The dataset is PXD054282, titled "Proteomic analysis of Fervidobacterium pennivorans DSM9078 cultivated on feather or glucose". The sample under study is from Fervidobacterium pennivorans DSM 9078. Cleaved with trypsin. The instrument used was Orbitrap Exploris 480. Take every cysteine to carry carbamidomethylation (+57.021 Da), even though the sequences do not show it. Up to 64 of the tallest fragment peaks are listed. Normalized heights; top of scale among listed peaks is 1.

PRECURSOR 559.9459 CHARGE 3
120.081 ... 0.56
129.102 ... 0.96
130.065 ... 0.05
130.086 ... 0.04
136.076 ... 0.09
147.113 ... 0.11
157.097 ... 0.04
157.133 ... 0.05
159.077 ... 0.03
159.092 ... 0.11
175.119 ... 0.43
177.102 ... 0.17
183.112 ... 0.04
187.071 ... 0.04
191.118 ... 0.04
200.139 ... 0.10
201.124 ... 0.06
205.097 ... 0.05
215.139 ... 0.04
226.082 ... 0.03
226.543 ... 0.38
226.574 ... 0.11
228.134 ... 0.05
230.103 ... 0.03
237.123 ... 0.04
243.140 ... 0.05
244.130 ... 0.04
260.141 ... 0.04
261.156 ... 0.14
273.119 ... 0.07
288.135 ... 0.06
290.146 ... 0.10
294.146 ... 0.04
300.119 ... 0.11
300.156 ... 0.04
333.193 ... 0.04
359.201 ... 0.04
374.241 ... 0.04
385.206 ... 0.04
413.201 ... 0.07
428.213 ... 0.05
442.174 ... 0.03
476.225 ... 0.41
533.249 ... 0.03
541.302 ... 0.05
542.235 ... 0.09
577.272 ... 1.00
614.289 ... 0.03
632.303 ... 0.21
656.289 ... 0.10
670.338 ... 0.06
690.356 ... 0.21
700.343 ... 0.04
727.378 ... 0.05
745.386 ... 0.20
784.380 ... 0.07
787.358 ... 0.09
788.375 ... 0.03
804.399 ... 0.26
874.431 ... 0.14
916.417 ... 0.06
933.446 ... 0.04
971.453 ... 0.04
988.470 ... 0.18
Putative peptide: GFKPSDLENITWDR
Certainty: near certain, 99%
Formula: C75H112N20O24
Calculated mass: 1676.8158 Da
Precursor mass error: +0.0 ppm
Share of listed intensity explained: 62%
Protein: ABC-type sugar transport system, periplasmic component (Ferpe_1216, H9UCR1)
Organism: Fervidobacterium pennivorans
Specificity: one end was not made by the enzyme
Fragment assignments: y1 = 175.119; y2 = 290.146; y3 = 476.225; y4 = 577.272; y5 = 690.356; y6 = 804.399; y7 = 933.446; b2 = 205.097; b3 = 333.193; b6 = 632.303; b7 = 745.386; b8 = 874.431; b9 = 988.470; y2-NH3 = 273.119; y3-NH3^2+ = 230.103; y7-NH3 = 916.417; b6-H2O = 614.289; b7-H2O = 727.378; b9-NH3 = 971.453; a2 = 177.102; int NI-CO = 200.139; int IT = 215.139; int NI = 228.134; int TW-CO = 260.141; int TW = 288.135; int PSD = 300.119; int PSDL = 413.201; int KPSD = 428.213; int PSDLEN = 656.289; imm F = 120.081; imm W = 159.092